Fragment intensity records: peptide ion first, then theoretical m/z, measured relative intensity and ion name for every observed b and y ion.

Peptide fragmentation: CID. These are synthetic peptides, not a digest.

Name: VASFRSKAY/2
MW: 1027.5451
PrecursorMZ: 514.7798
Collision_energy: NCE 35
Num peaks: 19
171.11 11 b2
182.08 14 y1
253.12 17 y2
258.14 3 b3
381.21 2 y3
386.21 2 y6++
388.72 5 b7++
424.24 100 b8++
429.73 58 y7++
465.25 50 y8++
468.25 4 y4
561.31 6 b5
624.35 6 y5
648.35 3 b6
771.41 8 y6
776.44 39 b7
847.48 10 b8
858.45 45 y7
929.48 8 y8

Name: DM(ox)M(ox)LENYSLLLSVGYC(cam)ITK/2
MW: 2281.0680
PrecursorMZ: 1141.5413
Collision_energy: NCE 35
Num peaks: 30
361.24 1 y3
410.11 2 b3
521.28 10 y4
523.19 4 b4
633.86 2 y11++
652.23 5 b5
684.34 9 y5
741.36 77 y6
766.27 4 b6
815.93 1 y14++
840.43 25 y7
927.46 100 y8
929.34 23 b7
1010.51 4 y17++
1016.37 5 b8
1040.54 49 y9
1084.03 3 y18++
1129.45 8 b9
1153.63 31 y10
1242.54 19 b10
1266.71 14 y11
1353.74 30 y12
1355.62 47 b11
1442.65 9 b12
1516.81 10 y13
1541.72 5 b13
1598.74 3 b14
1630.85 10 y14
1759.89 4 y15
1761.81 5 b15

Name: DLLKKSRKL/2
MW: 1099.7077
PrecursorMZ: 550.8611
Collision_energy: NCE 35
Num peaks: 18
229.12 19 b2
260.20 4 y2
342.20 9 b3
343.22 1 b6++
380.26 24 y6++
416.30 5 y3
421.27 2 b7++
436.81 46 y7++
470.30 2 b4
485.31 100 b8++
493.35 83 y8++
503.33 44 y4
598.39 7 b5
631.42 86 y5
685.42 2 b6
759.52 35 y6
841.53 7 b7
872.60 6 y7

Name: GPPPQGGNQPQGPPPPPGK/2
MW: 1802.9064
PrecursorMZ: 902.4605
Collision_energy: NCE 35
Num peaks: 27
398.24 3 y4
477.25 9 b5
495.29 3 y5
534.27 2 b6
591.29 2 b7
592.35 3 y6
689.40 6 y7
705.33 6 b8
728.37 3 y15++
746.42 3 y8
776.90 3 y16++
825.42 100 y17++
833.39 4 b9
873.95 4 y18++
874.48 11 y9
930.44 6 b10
971.53 11 y10
1058.50 2 b11
1099.59 15 y11
1115.52 2 b12
1213.63 4 y12
1270.65 3 y13
1309.63 3 b14
1327.68 5 y14
1406.68 3 b15
1552.79 5 y16
1649.84 4 y17

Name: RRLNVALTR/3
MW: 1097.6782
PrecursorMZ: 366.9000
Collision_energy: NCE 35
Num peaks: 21
157.11 14 b2++
175.12 39 y1
195.13 4 y3++
270.67 15 b4++
276.17 44 y2
280.18 1 y5++
313.21 3 b2
320.21 11 b5++
355.72 53 b6++
389.25 98 y3
412.27 74 b7++
426.29 3 b3
460.29 100 y4
462.79 66 b8++
471.80 63 y8++
540.34 1 b4
559.36 14 y5
639.40 1 b5
673.40 6 y6
710.44 4 b6
786.48 8 y7

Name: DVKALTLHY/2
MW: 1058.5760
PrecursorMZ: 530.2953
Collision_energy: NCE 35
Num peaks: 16
182.08 2 y1
215.10 3 b2
319.14 18 y2
343.20 3 b3
414.23 21 b4
423.25 76 y7++
432.22 5 y3
439.76 61 b8++
472.78 100 y8++
533.27 4 y4
628.37 5 b6
646.36 24 y5
717.39 55 y6
741.45 20 b7
845.49 15 y7
878.51 3 b8

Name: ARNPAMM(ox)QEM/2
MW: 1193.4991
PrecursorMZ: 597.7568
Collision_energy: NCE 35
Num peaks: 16
228.15 3 b2
279.10 2 y2
342.19 10 b3
407.16 5 y3
458.71 8 b8++
510.28 17 b5
523.23 100 b9++
554.19 14 y4
562.24 2 y9++
641.32 20 b6
685.24 10 y5
788.35 13 b7
853.33 8 y7
916.41 9 b8
967.37 5 y8
1045.46 6 b9

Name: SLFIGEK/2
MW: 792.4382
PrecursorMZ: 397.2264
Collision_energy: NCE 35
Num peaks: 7
201.12 29 b2
297.17 2 y5++
333.18 7 y3
348.19 6 b3
446.26 10 y4
461.28 3 b4
593.33 100 y5

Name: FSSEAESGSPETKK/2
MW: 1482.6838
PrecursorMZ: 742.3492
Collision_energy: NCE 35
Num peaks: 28
235.11 5 b2
275.21 3 y2
322.14 2 b3
376.26 16 y3
417.22 4 y8++
451.18 9 b4
481.74 3 y9++
505.30 4 y4
517.26 12 y10++
522.22 5 b5
581.78 16 y11++
602.35 54 y5
625.30 84 y12++
651.26 9 b6
668.82 39 y13++
689.38 23 y6
746.40 11 y7
795.32 4 b8
833.44 100 y8
882.35 10 b9
962.48 68 y9
1033.52 66 y10
1108.44 11 b11
1162.56 11 y11
1209.49 4 b12
1249.59 16 y12
1336.62 2 y13
1337.59 10 b13